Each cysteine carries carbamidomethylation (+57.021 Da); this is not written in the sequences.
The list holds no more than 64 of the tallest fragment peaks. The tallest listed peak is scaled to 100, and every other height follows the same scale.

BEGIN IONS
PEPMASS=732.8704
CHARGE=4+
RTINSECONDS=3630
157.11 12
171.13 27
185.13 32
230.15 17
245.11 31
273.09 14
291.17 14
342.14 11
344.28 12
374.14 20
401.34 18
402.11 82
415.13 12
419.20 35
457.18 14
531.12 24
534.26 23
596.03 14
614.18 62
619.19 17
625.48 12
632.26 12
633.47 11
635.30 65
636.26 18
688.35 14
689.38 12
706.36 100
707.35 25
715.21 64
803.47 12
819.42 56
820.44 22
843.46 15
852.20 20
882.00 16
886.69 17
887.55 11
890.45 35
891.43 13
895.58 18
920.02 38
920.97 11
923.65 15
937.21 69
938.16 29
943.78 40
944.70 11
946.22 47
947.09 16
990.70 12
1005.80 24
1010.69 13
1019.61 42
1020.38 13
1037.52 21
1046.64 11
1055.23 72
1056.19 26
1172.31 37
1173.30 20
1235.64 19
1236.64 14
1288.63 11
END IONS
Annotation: 291.17 = y3; 419.20 = y4; 534.26 = y5; 635.30 = y6; 706.36 = y7; 819.42 = y8; 890.45 = y9; 1037.52 = y10; 990.70 = y19++; 1172.31 = y22++; 882.00 = y25+++; 920.02 = y26+++; 943.78 = y27+++; 171.13 = b2; 1288.63 = b12; 852.20 = b16++; 895.58 = b17++; 946.22 = b18++; 1019.61 = b19++; 1055.23 = b20++; 688.35 = y7-H2O; 886.69 = b17-H2O++; 937.21 = b18-H2O++; 1010.69 = b19-H2O++; 636.26 = y6 13C; 707.35 = y7 13C; 891.43 = y9 13C
Leading candidate: VANDNAPEHALRPGFLSTFALATDQGSK at M+1
ID confidence: favoured, 75%
Other candidates: VANDN[+0.9840]APEHALRPGFLSTFALATDQGSK (outside chance, 5%); VAN[+0.9840]DNAPEHALRPGFLSTFALATDQGSK (outside chance, 5%)
Source protein: Ragulator complex protein LAMTOR3 (LAMTOR3, Q9UHA4)
Protein's organism: Homo sapiens
Precursor neutral mass: 2927.452 Da (M+1 peak)

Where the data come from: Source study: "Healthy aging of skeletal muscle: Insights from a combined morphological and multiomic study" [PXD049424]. organism=Homo sapiens. Experimental condition: material: skeletal muscle biopsy; clinical group: healthy (no neuromuscular disorder); extract: whole tissue protein lysate, tryptic digest. enzyme=trypsin. Instrument: Orbitrap Fusion Lumos; fragmentation: HCD. Fragment m/z values are accurate only to about 0.5.